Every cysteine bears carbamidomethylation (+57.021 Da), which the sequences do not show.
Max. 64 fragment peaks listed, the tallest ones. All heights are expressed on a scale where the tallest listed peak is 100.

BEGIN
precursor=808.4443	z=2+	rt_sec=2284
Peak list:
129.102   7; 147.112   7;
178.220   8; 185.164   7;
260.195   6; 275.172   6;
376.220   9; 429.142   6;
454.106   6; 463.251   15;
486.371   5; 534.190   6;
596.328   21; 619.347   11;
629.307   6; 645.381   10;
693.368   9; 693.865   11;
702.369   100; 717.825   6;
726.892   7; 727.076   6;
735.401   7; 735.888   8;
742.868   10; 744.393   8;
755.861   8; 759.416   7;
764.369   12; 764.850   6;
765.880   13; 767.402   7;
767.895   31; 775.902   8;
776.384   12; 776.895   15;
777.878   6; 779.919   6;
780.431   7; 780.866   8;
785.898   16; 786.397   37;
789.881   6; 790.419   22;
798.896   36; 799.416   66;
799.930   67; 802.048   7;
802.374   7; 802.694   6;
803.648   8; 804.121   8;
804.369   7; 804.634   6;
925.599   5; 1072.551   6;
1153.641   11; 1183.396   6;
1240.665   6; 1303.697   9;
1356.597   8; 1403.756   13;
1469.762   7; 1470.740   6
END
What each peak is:
  129.102 y1-H2O
  147.112 y1
  185.164 a2
  275.172 y2
  376.220 y3
  463.251 y4
  596.328 y10++
  693.368 y12-H2O++
  693.865 y12-NH3++
  702.369 y12++
  726.892 b13-NH3++
  735.401 b13++
  799.930 prec-NH3++
  1153.641 b10
  1240.665 b11
  1403.756 y12
  1469.762 b13
Sequences that fit:
1. VLPDTMRNLLSTQK - 90%
Chemical formula: C69H122N20O22S
Matched intensity: 38%
Cleavages seen: 6 of 13

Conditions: Experimental condition: run type: standard. Note that fragmentation was by HCD. The sample consists of synthetic peptides.